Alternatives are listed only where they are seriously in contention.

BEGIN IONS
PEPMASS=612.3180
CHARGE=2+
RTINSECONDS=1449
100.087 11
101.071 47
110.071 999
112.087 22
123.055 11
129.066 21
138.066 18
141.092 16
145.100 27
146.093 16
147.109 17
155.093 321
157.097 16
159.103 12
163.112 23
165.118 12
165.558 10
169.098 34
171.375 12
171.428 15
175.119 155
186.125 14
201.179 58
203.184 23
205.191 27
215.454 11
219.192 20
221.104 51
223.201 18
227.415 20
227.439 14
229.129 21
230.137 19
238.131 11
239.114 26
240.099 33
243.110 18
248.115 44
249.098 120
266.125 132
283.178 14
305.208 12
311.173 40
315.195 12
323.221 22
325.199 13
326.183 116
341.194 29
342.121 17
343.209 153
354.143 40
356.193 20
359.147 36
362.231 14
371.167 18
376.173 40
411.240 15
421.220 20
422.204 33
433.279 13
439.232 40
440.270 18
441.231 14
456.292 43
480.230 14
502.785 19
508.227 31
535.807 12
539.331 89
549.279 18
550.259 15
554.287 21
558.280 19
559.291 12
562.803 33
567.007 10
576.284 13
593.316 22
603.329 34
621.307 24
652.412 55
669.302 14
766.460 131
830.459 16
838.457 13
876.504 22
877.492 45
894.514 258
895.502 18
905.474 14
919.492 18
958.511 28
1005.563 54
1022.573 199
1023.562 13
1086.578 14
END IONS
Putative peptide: HQQNIM[+15.9949]IPAR - near certain
Calculated monoisotopic mass: 1222.6241 Da | Error: -2.1 ppm | Cleavages seen: 8 of 9 | Species: Capra hircus | Precursor neutral mass: 1222.621 Da | Order not fixed by the main ion series: P8-A9
Annotation: immonium Q (101.071), immonium H (110.071), immonium R-NH3 (112.087), int(PA) (169.098), y1 (175.119), y2-NH3 (229.129), a2 (238.131), int(QN) (243.110), b2-H2O (248.115), b2-NH3 (249.098), b2 (266.125), y3-H2O (325.199), y3-NH3 (326.183), y3 (343.209), int(QNI) (356.193), int(QQN) (371.167), b3-H2O (376.173), y4 (456.292), a4 (480.230), b4 (508.227), y5-CH4SO (539.331), a5 (593.316), y5 (603.329), b5 (621.307), y6-CH4SO (652.412), y7-CH4SO (766.460), y7 (830.459), y8-CH4SO (894.514), y8 (958.511), y9-CH4SO (1022.573), y9 (1086.578)

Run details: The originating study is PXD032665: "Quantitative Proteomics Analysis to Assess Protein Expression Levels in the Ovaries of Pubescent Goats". The specimen is from Capra hircus. Sample details: strain: Anhui white goat; material: ovary; itraq mix: prepubertal and pubertal ovaries. The digestion used trypsin. The spectra were recorded on Q Exactive HF.